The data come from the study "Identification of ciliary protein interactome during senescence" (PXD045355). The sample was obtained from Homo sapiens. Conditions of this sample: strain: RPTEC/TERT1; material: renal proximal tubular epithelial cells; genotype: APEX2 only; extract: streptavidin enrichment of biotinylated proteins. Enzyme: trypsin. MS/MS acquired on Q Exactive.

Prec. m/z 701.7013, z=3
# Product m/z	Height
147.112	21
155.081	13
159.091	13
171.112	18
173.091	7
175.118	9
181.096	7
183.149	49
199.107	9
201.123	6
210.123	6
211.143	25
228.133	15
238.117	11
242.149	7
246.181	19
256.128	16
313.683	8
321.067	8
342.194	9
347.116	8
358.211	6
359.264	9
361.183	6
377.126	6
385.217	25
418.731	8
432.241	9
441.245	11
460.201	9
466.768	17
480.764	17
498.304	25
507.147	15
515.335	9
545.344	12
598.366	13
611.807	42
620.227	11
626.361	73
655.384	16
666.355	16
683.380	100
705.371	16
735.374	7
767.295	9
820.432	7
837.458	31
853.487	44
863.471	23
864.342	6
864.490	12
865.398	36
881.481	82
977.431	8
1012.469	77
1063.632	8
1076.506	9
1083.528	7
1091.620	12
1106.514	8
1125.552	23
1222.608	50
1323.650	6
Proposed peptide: RVELQGPTPLFC[+57.0215]C[+57.0215]WLVK (near certain, 99%)
Precursor mass error: +0.7 ppm | Explained intensity: 84% | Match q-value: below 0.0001 | From protein: PAS domain-containing serine/threonine-protein kinase (PASK, Q96RG2) | Protein positions: 914-930 | Neutral mass: 2102.082 Da
Ion assignments: 683.380 = b(6), 881.481 = b(8), 1012.469 = y(7), 626.361 = b(5), 1222.608 = y(9), 183.149 = int. PL-28, 853.487 = a(8), 611.807 = y(9)(2+), 865.398 = y(6), 385.217 = b(3), 498.304 = b(4), 211.143 = int. PL, 1125.552 = y(8), 863.471 = b(8)-18, 147.112 = y(1), 246.181 = y(2), 171.112 = int. PT-28, 480.764 = b(9)-18(2+), 256.128 = int. GPT, 705.371 = y(5), 666.355 = b(6)-17, 655.384 = a(6), 507.147 = int. C[+57.0215]C[+57.0215]W, 155.081 = int. GP, 159.091 = immonium W, 598.366 = a(5), 1091.620 = b(10), 545.344 = y(4), 441.245 = b(8)(2+), 620.227 = int. C[+57.0215]C[+57.0215]WL, 238.117 = int. GPT-18, 359.264 = y(3), 342.194 = b(6)(2+), 460.201 = int. C[+57.0215]WL, 199.107 = int. PT, 432.241 = b(8)-18(2+), 321.067 = int. C[+57.0215]C[+57.0215], 313.683 = b(5)(2+), 347.116 = int. C[+57.0215]W, 242.149 = int. LQ, 181.096 = int. PT-18, 358.211 = int. PLF, 1323.650 = y(10)